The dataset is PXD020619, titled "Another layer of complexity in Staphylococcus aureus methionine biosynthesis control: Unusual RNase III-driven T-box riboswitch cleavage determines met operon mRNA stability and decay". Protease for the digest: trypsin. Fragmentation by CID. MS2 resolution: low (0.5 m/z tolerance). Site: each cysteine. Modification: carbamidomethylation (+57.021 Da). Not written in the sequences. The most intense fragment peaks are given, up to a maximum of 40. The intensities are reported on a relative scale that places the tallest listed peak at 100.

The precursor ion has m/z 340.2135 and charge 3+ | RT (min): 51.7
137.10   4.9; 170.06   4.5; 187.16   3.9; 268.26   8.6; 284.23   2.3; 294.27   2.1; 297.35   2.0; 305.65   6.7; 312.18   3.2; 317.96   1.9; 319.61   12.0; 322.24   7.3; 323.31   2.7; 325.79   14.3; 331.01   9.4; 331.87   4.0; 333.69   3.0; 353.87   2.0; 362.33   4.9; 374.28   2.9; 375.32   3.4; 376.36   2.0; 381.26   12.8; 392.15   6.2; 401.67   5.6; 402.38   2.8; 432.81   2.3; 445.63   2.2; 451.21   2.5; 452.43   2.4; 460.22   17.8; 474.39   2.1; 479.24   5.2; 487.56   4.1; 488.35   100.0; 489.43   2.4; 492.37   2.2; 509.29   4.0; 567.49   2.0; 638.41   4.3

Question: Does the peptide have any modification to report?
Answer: Yes, this peptide has a heavy SILAC label on K2 and a heavy SILAC label on K8.

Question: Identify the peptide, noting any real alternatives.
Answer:
* VK(+8)SEWIIK(+8) - confident, 99%

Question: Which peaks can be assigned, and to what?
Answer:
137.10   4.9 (?); 170.06   4.5 (?); 187.16   3.9 (?); 268.26   8.6 (y2); 284.23   2.3 (y4++); 294.27   2.1 (?); 297.35   2.0 (?); 305.65   6.7 (?); 312.18   3.2 (?); 317.96   1.9 (?); 319.61   12.0 (b5++); 322.24   7.3 (?); 323.31   2.7 (?); 325.79   14.3 (?); 331.01   9.4 (?); 331.87   4.0 (?); 333.69   3.0 (?); 353.87   2.0 (?); 362.33   4.9 (?); 374.28   2.9 (?); 375.32   3.4 (?); 376.36   2.0 (?); 381.26   12.8 (y3); 392.15   6.2 (?); 401.67   5.6 (?); 402.38   2.8 (?); 432.81   2.3 (b7++); 445.63   2.2 (?); 451.21   2.5 (?); 452.43   2.4 (?); 460.22   17.8 (y7++); 474.39   2.1 (?); 479.24   5.2 (?); 487.56   4.1 (?); 488.35   100.0 (?); 489.43   2.4 (?); 492.37   2.2 (?); 509.29   4.0 (?); 567.49   2.0 (y4); 638.41   4.3 (b5)

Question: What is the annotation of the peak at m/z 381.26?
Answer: The ion observed at m/z 381.26 is y3. It represents the last 3 residues (IIK), charge 1+.